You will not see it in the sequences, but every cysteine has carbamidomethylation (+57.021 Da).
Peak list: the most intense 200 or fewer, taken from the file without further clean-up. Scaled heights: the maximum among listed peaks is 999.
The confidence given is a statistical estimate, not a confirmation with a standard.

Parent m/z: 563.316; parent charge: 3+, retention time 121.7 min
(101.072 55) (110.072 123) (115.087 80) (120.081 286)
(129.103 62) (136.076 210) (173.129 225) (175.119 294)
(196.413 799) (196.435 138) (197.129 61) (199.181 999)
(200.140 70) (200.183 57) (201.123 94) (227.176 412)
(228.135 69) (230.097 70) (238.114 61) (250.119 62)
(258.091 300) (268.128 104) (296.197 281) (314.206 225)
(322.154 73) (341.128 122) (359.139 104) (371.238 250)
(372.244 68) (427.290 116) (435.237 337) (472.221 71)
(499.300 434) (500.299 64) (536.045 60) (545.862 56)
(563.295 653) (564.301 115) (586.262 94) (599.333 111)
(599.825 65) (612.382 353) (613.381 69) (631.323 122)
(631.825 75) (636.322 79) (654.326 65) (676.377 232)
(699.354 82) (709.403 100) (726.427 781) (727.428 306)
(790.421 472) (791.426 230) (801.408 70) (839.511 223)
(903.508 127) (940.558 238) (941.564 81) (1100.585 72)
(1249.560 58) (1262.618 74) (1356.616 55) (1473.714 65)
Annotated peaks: y1 +R (175.119) | y2 +M[Oxidation] (322.154) | y3 +L (435.237) | y5 +LQ (676.377) | y6 +N (790.421) | y7 +L (903.508) | y10++ +PCT (631.323) | b2 +LL (227.176) | b3 +S (314.206) | b4 +L (427.290) | y3-CH4SO (371.238) | y4-CH4SO (499.300) | y5-CH4SO (612.382) | y6-CH4SO (726.427) | y7-CH4SO (839.511) | y8-CH4SO (940.558) | y9-CH4SO (1100.585) | b3-H2O (296.197) | a2 (199.181) | PCT-H2O internal (341.128) | PCT internal (359.139) | LPCT internal (472.221) | PCTLN internal (586.262) | Imm-Q (101.072) | a2 iso1 (200.183) | y3-CH4SO iso1 (372.244) | y4-CH4SO iso1 (500.299) | y5-CH4SO iso1 (613.381) | y10++ iso1 (631.825) | y6-CH4SO iso1 (727.428) | y6 iso1 (791.426) | y8-CH4SO iso1 (941.564)
Top candidate: LLSLPCTLNLQLM[Oxidation]R (99%)
Modified residues: oxidation on M13; Elemental formula: C73H130N20O21S2; Calculated mass: 1686.9161 Da; Explained intensity: 62%; Backbone bonds with an ion: 9 of 13; Protein: Ubiquitin carboxyl-terminal hydrolase 48 (USP48, Q86UV5); Neutral mass: 1686.926 Da

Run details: Sample species: Homo sapiens. Experimental condition: strain: HEK293; material: cells; fraction: 14. Peptides were produced with trypsin as the protease. The spectra were recorded with HCD fragmentation.